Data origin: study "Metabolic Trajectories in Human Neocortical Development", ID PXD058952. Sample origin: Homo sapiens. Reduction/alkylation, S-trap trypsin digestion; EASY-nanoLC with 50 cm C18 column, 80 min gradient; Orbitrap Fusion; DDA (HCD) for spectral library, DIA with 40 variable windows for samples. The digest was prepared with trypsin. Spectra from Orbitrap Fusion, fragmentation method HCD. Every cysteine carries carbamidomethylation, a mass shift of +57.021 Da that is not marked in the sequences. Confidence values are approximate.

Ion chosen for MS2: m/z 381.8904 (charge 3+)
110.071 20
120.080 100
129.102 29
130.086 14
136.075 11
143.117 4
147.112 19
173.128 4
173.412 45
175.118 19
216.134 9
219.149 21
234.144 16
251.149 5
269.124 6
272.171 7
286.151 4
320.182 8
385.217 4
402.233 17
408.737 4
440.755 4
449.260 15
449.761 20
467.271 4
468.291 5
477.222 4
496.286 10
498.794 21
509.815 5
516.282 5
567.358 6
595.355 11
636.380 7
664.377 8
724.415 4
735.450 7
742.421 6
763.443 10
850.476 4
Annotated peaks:
ion	m/z
y1 +K	147.112
y2 +S	234.144
y4 +PA	402.233
y8++	449.260
y9++ +V	498.794
b6	742.421
y1-H2O	129.102
y1-NH3	130.086
y2-H2O	216.134
b6-H2O	724.415
a2	219.149
ER internal	286.151
VER internal	385.217
ERPL internal	496.286
imm. F	120.080
First choice: FVERPLPASK
Reliability: firm, 99%
Modified residues: none | Calculated mass: 1142.6448 Da | Precursor error: +4.0 ppm | Share of listed intensity explained: 55% | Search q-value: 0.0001 | Organism: Homo sapiens